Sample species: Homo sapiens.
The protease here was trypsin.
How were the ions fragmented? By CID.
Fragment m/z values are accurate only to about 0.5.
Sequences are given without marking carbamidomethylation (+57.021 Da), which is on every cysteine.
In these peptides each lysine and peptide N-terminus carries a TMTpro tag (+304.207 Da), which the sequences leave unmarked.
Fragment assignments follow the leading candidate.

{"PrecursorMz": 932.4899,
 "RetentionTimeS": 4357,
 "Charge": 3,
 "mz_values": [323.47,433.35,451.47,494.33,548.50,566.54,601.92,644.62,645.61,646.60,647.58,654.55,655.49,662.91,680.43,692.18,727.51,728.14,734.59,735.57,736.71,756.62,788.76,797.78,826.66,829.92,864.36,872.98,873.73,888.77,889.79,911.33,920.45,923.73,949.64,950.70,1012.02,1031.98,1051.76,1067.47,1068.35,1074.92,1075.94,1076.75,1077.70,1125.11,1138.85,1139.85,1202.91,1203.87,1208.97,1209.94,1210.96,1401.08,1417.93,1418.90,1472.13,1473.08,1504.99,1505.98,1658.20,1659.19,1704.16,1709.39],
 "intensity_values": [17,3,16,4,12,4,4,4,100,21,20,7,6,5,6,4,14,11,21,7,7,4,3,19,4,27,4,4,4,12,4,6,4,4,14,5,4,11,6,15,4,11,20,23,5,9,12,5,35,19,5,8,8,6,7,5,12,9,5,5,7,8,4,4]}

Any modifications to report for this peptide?
No, none.

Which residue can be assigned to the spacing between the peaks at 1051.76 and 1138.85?
With a residue mass of 87.03, serine (S) matches the gap of 87.09.

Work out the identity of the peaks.
451.47 (y1); 548.50 (y2); 645.61 (y3); 323.47 (y3^2+); 888.77 (y5); 1051.76 (y6); 1138.85 (y7); 797.78 (y11^2+); 1031.98 (y15^2+); 433.35 (b1); 734.59 (b4); 1202.91 (b8); 1401.08 (b10); 1472.13 (b11); 1658.20 (b12); 829.92 (b12^2+); 756.62 (y4-NH3); 788.76 (y11-H2O^2+); 1704.16 (y12-H2O); 692.18 (b10-H2O^2+); 727.51 (b11-H2O^2+); 864.36 (b13-H2O^2+); 1067.47 (b16-H2O^2+); 1074.92 (b7 or y16^2+); 646.60 (y3 isotope); 735.57 (b4 isotope); 889.79 (y5 isotope); 1139.85 (y7 isotope); 1203.87 (b8 isotope); 1473.08 (b11 isotope); 1659.19 (b12 isotope)

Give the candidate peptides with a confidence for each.
QTLSPDQQPTAWSYDQPPK
Est. probability: 99%

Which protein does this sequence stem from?
Phosphatidylinositol 3,4,5-trisphosphate 5-phosphatase 1 (INPP5D, Q92835), residues 931 to 949.

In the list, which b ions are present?
b1, b4, b8, b10, b11 and b12.

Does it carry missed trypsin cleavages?
None.

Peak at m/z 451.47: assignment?
Peak at m/z 451.47, assigned y1: the last residue (K), charge 1+.